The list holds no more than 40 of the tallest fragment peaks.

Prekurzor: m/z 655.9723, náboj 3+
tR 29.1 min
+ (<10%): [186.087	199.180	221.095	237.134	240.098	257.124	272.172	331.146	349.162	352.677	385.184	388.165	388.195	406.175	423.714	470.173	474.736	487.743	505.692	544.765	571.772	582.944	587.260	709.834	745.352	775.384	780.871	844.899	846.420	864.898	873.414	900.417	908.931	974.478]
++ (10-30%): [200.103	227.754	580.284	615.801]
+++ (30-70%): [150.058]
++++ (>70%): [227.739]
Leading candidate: NPHVQQAAQNAAMGAAQGAM
Probability: 0.98
Elemental formula: C79H128N28O27S2
Precursor mass error: +0.3 ppm
Share of listed intensity explained: 62%
Backbone bonds with an ion: 14 of 19
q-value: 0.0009
Observed mass: 1964.895 Da
Specificity: one end was not made by the enzyme
Stretches of unproven order: N1-H3, V4-Q6, M13-G14
Annotation:
mz,ion
150.058,y1 +M
221.095,y2 +A
406.175,y4 +QG
349.162,b3 +NPH
352.677,b6^2+ +VQQ
775.384,b7 +A
388.195,b7^2+
846.420,b8 +A
423.714,b8^2+
974.478,b9 +Q
487.743,b9^2+
544.765,b10^2+ +N
580.284,b11^2+ +A
615.801,b12^2+ +A
709.834,b14^2+ +MG
745.352,b15^2+ +A
780.871,b16^2+ +A
844.899,b17^2+ +Q
873.414,b18^2+ +G
908.931,b19^2+ +A
388.165,y4-H2O
571.772,b11-NH3^2+
864.898,b18-NH3^2+
900.417,b19-NH3^2+
186.087,internal NA
200.103,internal QA
237.134,internal HV
257.124,internal QQ
331.146,internal AAMG
385.184,internal AAQN

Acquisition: enzyme=trypsin. Dissociation method: HCD.